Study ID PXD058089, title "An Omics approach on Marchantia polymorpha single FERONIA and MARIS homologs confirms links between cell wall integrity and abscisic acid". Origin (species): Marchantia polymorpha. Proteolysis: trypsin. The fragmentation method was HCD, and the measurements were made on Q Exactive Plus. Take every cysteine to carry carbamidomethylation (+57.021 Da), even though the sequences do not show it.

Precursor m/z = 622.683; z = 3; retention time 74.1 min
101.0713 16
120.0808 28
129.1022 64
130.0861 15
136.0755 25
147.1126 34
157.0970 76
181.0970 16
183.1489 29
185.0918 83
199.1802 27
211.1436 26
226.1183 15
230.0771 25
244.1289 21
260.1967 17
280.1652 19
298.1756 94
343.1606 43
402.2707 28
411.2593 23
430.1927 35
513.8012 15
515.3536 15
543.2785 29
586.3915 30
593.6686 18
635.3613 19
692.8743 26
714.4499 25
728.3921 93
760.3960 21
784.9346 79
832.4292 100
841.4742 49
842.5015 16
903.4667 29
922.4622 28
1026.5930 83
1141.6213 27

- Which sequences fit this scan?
  SPLLADKDPSQQAIAALK
Confidence: 99%

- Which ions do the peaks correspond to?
  147.1126: y1
260.1967: y2
402.2707: y4
515.3536: y5
586.3915: y6
714.4499: y7
842.5015: y8
1026.5930: y10
513.8012: y10++
1141.6213: y11
635.3613: y12++
692.8743: y13++
728.3921: y14++
784.9346: y15++
841.4742: y16++
593.6686: y17+++
185.0918: b2
298.1756: b3
411.2593: b4
129.1022: y1-H2O
130.0861: y1-NH3
280.1652: b3-H2O
157.0970: a2
183.1489: int PL-CO
211.1436: int PL
244.1289: int DK
430.1927: int ADKD
101.0713: imm(Q)